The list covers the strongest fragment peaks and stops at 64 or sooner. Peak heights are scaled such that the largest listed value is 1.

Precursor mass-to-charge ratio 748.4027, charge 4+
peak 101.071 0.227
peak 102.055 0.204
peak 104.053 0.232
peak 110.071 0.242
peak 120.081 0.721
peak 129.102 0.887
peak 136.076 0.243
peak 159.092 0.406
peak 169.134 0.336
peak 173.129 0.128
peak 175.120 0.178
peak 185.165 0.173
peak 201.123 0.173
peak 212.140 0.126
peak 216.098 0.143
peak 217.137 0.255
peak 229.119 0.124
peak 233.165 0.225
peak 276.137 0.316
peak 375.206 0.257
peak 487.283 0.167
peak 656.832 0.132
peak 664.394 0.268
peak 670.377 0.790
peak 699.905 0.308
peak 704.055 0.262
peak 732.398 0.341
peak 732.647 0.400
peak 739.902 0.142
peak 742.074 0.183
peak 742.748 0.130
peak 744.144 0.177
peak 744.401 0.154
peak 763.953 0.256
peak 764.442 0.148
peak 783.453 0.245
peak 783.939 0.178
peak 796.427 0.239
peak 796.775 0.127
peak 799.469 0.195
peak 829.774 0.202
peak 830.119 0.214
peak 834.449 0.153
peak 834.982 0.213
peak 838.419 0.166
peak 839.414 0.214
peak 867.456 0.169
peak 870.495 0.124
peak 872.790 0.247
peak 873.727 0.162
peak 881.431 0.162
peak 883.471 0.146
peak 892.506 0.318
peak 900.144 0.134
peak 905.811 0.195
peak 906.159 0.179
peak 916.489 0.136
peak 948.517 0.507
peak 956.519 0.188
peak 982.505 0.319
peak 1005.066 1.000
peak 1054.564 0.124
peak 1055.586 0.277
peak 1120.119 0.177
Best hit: M[+15.9949]KVETFETPQDAAKALAGEVAELIRTR 0.90
Molecular formula: C129H216N36O43S | Calculated monoisotopic mass: 2989.5543 Da | Mass error: +9.2 ppm | Species: Akkermansia muciniphila | Observed mass: 2989.582 Da
Assignments: imm Q (101.071) | imm E (102.055) | imm M (104.053) | imm F (120.081) | y1 (175.120) | int. VE-CO (201.123) | b2-CH4SO (212.140) | int. VE (229.119) | b2 (276.137) | b3 (375.206) | y12²⁺ (664.394) | y19³⁺ (670.377) | y13²⁺ (699.905) | y20³⁺ (704.055) | parent-CH4SO⁴⁺ (732.398) | parent-CH4SO⁴⁺ iso1 (732.647) | parent-NH3⁴⁺ (744.144) | parent-NH3⁴⁺ iso1 (744.401) | y14²⁺ (763.953) | y15²⁺ (799.469) | y23³⁺ (829.774) | y16²⁺ (834.982) | y24³⁺ (872.790) | y17²⁺ (892.506) | b25³⁺ (905.811) | y26³⁺ (948.517) | y18²⁺ (956.519) | y19²⁺ (1005.066) | y20²⁺ (1055.586) | y21²⁺ (1120.119)

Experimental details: Sample: Akkermansia muciniphila ATCC BAA-835. Experimental condition: strain: MucT (ATCC BAA-835); material: cells; medium: basal medium; treatment: vehicle control; time: 12 h. Cleaved with trypsin. Fragmentation by HCD; spectra measured on Orbitrap Exploris 480.